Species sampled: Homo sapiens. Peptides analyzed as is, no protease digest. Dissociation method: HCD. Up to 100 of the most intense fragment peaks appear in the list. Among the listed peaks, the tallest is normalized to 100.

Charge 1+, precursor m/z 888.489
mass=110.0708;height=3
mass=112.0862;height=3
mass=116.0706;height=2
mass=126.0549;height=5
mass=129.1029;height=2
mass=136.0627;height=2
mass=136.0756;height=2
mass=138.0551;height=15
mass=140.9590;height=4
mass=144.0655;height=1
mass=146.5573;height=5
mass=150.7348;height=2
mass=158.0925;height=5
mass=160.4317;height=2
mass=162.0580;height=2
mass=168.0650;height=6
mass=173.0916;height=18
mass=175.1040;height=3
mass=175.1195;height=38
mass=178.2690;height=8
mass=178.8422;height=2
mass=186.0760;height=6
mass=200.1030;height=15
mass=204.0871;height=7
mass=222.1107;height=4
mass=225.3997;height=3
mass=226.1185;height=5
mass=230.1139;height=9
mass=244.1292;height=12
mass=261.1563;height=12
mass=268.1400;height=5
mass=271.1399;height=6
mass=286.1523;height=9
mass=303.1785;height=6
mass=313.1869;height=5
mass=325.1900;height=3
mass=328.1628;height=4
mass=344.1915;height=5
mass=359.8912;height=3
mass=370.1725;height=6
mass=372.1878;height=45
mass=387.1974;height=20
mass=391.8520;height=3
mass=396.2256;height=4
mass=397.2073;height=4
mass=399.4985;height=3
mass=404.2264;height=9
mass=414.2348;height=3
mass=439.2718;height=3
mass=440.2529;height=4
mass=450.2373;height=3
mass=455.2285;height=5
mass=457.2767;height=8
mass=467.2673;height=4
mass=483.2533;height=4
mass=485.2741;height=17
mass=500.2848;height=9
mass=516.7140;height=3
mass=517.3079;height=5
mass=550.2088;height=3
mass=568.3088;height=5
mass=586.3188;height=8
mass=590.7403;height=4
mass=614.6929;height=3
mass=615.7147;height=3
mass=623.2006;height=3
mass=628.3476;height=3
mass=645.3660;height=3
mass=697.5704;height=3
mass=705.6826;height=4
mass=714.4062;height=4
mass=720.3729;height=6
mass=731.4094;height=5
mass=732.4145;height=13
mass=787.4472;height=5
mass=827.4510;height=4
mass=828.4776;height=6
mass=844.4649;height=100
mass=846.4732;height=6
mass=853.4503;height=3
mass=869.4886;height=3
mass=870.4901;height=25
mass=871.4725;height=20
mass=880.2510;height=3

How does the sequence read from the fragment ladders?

The precursor, m/z 888.489 with charge state 1+, has neutral mass 887.482 Da.

y series, C-terminal residue first, counted from water plus a proton (19.018):
y1 175.1195: +156.1017 = R
y2 303.1785: +128.0590 = Q
y3 404.2264: +101.0479 = T
y4 517.3079: +113.0815 = L/I
y5 645.3660: +128.0581 = Q
y7 787.4472: +142.0812 = a mass that would fit A + A
Spacing between the final y ion and MH+: 101.04 = T

b ions read from the N-terminal end; the starting point is a proton (1.007):
b2 173.0916: +172.0843 = maybe A + T; order not shown
b3 244.1292: +71.0376 = A
b4 372.1878: +128.0586 = Q
b5 485.2741: +113.0863 = L/I
b6 586.3188: +101.0447 = T
Gap between the last b ion and the whole peptide (MH+, less water): 284.16 = maybe Q + R; order not shown

b 173.0916 plus y 787.4472 differs from the neutral mass plus two protons by 71.04 = A

Peptide matched to the spectrum: TAAQITQR, computed mass 887.482 Da. Caveat: nothing in these steps tells L from I.

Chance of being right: 0.99
Peak assignments: 112.0862 (R-NH3 immonium), 173.0916 (b2), 175.1195 (y1), 244.1292 (b3), 271.1399 (int(AAQ)), 303.1785 (y2), 313.1869 (int(AQI)), 344.1915 (a4), 372.1878 (b4), 404.2264 (y3), 414.2348 (int(AQIT)), 457.2767 (a5), 467.2673 (b5-H2O), 485.2741 (b5), 500.2848 (y4-NH3), 517.3079 (y4), 568.3088 (b6-H2O), 586.3188 (b6), 628.3476 (y5-NH3), 645.3660 (y5), 787.4472 (y7), 870.4901 (precursor-H2O), 871.4725 (precursor-NH3)